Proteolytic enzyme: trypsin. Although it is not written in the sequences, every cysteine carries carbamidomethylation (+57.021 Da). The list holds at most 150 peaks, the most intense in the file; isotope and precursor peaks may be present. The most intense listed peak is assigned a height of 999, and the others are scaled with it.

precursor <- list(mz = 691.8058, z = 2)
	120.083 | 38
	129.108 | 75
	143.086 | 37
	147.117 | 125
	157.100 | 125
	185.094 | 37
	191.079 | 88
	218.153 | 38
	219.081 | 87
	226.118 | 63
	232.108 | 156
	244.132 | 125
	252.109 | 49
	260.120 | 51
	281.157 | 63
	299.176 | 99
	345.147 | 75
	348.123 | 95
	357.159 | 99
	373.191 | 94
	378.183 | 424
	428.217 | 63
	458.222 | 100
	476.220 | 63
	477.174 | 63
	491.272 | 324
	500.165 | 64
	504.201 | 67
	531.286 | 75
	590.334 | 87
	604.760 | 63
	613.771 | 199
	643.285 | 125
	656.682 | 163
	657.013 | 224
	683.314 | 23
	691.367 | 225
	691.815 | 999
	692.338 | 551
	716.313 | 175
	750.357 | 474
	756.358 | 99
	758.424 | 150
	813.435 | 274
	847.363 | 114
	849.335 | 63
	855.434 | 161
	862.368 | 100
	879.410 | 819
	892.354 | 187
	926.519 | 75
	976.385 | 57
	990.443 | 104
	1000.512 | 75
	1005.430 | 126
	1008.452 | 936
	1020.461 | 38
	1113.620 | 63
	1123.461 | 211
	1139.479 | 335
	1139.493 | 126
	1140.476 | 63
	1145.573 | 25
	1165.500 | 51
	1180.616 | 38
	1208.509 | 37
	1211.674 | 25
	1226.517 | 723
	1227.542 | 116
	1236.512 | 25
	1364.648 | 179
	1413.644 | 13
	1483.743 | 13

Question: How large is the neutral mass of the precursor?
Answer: Applying (m/z − 1.00728) × 2 yields 1381.597 Da.

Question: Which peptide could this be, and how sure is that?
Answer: {"GVSMEECVLCAK": "99%"}

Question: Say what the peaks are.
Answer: 129.108 = a2, 147.117 = y1, 157.100 = b2, 218.153 = y2, 219.081 = internal SM, 226.118 = b3-H2O, 244.132 = b3, 348.123 = internal SME, 357.159 = b4-H2O, 373.191 = internal CVL, 378.183 = y3, 476.220 = a5, 477.174 = internal SMEE, 491.272 = y4, 504.201 = b5, 590.334 = y5, 604.760 = y10-H2O^2, 613.771 = y10^2, 683.314 = p-NH3^2, 691.815 = p^2, 750.357 = y6, 862.368 = y7-NH3, 879.410 = y7, 892.354 = b8, 990.443 = y8-H2O, 1005.430 = b9, 1008.452 = y8, 1139.493 = y9, 1165.500 = b10, 1208.509 = y10-H2O, 1226.517 = y10, 1236.512 = b11

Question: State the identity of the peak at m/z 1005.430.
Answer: That's b9 at m/z 1005.430, in other words the first 9 residues (GVSMEECVL), charge 1+.